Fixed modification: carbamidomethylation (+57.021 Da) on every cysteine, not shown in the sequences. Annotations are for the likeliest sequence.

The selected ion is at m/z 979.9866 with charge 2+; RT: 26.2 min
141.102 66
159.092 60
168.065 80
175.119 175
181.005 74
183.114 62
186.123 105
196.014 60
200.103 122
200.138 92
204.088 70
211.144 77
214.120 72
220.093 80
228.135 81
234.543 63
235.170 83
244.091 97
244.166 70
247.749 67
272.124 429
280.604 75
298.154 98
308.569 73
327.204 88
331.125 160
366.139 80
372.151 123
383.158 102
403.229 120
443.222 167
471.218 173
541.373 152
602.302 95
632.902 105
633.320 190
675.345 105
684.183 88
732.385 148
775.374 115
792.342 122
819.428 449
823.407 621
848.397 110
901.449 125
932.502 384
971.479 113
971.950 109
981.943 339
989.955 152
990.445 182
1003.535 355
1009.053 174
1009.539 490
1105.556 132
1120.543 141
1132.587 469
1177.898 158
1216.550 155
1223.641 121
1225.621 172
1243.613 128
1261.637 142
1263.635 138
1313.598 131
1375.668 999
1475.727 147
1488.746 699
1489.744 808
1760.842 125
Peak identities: y1 +R at 175.119, y3 +LD at 403.229, y5 +TE at 633.320, y6 +V at 732.385, y7 +S at 819.428, y8 +L at 932.502, y9 +A at 1003.535, y10 +E at 1132.587, y11 +E at 1261.637, y12 +N at 1375.668, y13 +I at 1488.746, b2 +AQ at 200.103, b4 +DG at 372.151, b5 +V at 471.218, y11-18 at 1243.613, a5 at 443.222, precursor-17^2 at 971.479, int DGV at 272.124, int VIN at 327.204, y13 13C at 1489.744
Matches:
1. AQDGVINEEALSVTELDR: 99%
Modified residues: none | Molecular formula: C81H135N23O33 | Precursor error: -0.3 ppm | Share of listed intensity explained: 49% | Organism: Homo sapiens | Precursor neutral mass: 1957.959 Da

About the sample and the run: Taxonomy: Homo sapiens. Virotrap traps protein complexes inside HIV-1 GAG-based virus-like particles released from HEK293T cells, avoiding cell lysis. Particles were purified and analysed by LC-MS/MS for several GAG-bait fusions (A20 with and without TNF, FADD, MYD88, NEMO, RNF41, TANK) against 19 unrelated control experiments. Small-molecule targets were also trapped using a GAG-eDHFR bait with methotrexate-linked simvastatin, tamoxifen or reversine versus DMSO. The sample: strain: HEK293T; material: virus-like particles; genotype: GAG-eDHFR bait; treatment: methotrexate-linked reversine. Peptides were fragmented with HCD.